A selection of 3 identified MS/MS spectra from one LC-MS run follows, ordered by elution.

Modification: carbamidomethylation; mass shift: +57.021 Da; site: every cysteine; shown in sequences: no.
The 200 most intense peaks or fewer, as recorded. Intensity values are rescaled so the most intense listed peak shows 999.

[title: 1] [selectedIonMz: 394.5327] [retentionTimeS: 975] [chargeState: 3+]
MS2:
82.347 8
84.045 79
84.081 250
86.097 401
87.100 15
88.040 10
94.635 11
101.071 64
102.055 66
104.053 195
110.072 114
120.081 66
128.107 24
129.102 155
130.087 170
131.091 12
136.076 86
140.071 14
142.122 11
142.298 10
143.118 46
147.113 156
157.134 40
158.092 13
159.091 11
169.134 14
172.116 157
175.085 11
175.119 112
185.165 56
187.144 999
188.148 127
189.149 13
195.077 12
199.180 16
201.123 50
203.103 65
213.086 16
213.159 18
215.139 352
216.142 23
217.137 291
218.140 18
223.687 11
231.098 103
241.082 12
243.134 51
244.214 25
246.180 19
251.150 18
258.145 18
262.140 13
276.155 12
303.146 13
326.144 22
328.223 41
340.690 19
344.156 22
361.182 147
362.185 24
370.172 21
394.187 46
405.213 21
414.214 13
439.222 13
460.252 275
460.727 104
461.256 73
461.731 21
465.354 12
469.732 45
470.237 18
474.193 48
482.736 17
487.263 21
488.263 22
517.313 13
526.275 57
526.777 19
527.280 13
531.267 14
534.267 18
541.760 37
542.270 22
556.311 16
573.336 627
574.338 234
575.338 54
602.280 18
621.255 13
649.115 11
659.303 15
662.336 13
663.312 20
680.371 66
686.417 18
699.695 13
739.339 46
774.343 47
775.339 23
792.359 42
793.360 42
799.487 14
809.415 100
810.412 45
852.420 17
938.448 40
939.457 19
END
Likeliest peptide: VTELHYYEK (confidence 0.99)
Marked peaks: y1 = 147.11 | y2 = 276.16 | y3 = 439.22 | y4 = 602.28 | y5 = 739.34 | y5^2 = 370.17 | y6 = 852.42 | y8^2 = 541.76 | b2 = 201.12 | y1-H2O = 129.10 | y1-NH3 = 130.09 | y2-H2O = 258.15 | E-H2O immonium = 84.05 | K-NH3 immonium = 84.08 | L/I immonium = 86.10 | E immonium = 102.06 | H immonium = 110.07 | Y immonium = 136.08 | L/I immonium M+1 = 87.10 | y1-NH3 M+1 = 131.09

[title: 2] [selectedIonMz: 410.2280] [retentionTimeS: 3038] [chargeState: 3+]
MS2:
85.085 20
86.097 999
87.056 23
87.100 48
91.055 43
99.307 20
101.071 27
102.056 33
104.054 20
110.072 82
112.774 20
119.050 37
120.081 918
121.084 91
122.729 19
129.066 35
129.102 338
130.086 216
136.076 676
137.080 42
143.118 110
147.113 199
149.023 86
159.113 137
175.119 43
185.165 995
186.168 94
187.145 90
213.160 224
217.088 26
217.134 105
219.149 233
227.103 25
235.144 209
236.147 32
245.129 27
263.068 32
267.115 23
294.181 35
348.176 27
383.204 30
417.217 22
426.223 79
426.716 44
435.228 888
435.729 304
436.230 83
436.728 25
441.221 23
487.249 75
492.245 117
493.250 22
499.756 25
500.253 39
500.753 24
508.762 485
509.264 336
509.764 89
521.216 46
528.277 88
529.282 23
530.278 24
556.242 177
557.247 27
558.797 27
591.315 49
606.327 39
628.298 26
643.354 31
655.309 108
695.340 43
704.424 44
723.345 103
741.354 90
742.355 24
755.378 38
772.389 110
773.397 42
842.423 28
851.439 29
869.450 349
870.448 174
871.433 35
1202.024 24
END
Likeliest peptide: LVFPERPNEK (confidence 0.99)
Marked peaks: y1 = 147.11 | y4 = 487.25 | y5 = 643.35 | y6 = 772.39 | y7 = 869.45 | y7^2 = 435.23 | y8^2 = 508.76 | b2 = 213.16 | y1-H2O = 129.10 | y1-NH3 = 130.09 | y7-H2O = 851.44 | y7-H2O^2 = 426.22 | y7-NH3^2 = 426.72 | y8-H2O^2 = 499.76 | y8-NH3^2 = 500.25 | a2 = 185.17 | int(FP-CO) = 217.13 | int(PE) = 227.10 | int(FP) = 245.13 | int(PER) = 383.20 | int(PERPNE) = 723.35 | L/I immonium = 86.10 | N immonium = 87.06 | E immonium = 102.06 | F immonium = 120.08 | L/I immonium M+1 = 87.10 | F immonium M+1 = 121.08 | a2 M+1 = 186.17 | y7^2 M+1 = 435.73 | y7^2 M+2 = 436.23 | y7^2 M+3 = 436.73 | y8-NH3^2 M+1 = 500.75 | y8^2 M+1 = 509.26 | y8^2 M+2 = 509.76 | y6 M+1 = 773.40 | y7 M+1 = 870.45

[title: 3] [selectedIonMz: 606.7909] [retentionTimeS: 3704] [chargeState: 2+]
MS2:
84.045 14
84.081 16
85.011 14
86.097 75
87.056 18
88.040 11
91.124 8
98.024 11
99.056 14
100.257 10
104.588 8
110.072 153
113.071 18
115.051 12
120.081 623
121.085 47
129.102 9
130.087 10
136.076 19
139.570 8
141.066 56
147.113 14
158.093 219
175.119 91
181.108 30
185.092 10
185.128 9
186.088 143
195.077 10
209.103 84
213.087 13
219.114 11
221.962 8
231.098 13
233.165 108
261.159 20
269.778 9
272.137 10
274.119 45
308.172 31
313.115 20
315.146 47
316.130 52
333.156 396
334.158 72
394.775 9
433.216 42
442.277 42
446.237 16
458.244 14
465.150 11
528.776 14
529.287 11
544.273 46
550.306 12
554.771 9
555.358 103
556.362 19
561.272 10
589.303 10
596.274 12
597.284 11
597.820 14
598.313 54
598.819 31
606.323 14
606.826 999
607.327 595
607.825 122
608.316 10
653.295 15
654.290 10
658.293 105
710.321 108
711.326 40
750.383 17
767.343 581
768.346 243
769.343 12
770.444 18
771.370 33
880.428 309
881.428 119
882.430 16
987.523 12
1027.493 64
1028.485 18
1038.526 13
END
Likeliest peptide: NAFLGGGYGSNR (confidence 0.99)
Marked peaks: y1 = 175.12 | y4 = 433.22 | y5 = 596.27 | y6 = 653.30 | y7 = 710.32 | y8 = 767.34 | y9 = 880.43 | y10 = 1027.49 | b2 = 186.09 | b3 = 333.16 | b4 = 446.24 | y2-NH3 = 272.14 | b3-H2O = 315.15 | b3-NH3 = 316.13 | a1 = 87.06 | a2 = 158.09 | int(GG) = 115.05 | int(AF) = 219.11 | int(FL-CO) = 233.17 | int(FL) = 261.16 | L/I immonium = 86.10 | F immonium = 120.08 | Y immonium = 136.08 | F immonium M+1 = 121.09 | b3 M+1 = 334.16 | y7 M+1 = 711.33 | y8 M+1 = 768.35 | y8 M+2 = 769.34 | y9 M+1 = 881.43 | y9 M+2 = 882.43

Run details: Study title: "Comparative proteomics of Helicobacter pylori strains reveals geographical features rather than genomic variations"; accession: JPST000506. Experimental condition: organism: Helicobacter pylori. The peptides come from proteins digested with trypsin.